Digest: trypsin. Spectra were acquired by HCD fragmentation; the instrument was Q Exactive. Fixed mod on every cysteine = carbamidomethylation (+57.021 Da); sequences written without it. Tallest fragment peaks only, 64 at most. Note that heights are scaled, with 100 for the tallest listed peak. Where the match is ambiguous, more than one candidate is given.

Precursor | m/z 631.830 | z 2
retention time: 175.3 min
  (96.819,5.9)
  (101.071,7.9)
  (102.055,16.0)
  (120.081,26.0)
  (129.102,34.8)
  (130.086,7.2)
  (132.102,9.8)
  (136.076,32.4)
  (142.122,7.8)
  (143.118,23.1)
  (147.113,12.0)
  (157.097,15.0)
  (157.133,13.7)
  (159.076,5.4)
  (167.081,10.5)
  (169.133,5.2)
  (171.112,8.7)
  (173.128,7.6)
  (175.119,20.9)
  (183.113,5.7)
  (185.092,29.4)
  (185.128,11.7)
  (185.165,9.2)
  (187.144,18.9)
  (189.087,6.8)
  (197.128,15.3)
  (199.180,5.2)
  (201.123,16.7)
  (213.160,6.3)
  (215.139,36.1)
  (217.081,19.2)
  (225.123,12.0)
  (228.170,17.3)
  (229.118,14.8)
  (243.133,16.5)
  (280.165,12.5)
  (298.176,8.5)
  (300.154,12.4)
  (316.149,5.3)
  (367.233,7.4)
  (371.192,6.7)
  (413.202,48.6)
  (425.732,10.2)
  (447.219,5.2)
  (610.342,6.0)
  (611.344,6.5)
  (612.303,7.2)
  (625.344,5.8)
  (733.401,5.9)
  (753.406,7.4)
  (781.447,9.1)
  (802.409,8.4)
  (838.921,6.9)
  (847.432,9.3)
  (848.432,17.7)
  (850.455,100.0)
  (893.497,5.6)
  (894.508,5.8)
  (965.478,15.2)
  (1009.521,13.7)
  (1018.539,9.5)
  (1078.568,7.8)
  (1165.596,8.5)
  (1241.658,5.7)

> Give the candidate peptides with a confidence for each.
PSLDPGAFGVFR (confidence 0.99)

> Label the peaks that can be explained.
y8+ = 850.46; b4+ = 413.20; b2+ = 185.09; immonium F = 120.08; y1+ = 175.12; y9+ = 965.48; a2+ = 157.10; b3-H2O+ = 280.17; b2-H2O+ = 167.08; y8++ = 425.73; b3+ = 298.18; y11+ = 1165.60; y10+ = 1078.57; y7+ = 753.41; y5+ = 625.34; internal-SLD = 316.15

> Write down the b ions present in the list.
b2, b3 and b4.

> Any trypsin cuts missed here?
No site was missed.

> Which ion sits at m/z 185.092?
m/z 185.092 is b2+: the first 2 residues (PS), charge 1+.

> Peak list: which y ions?
y1, y5, y7, y8, y9, y10 and y11.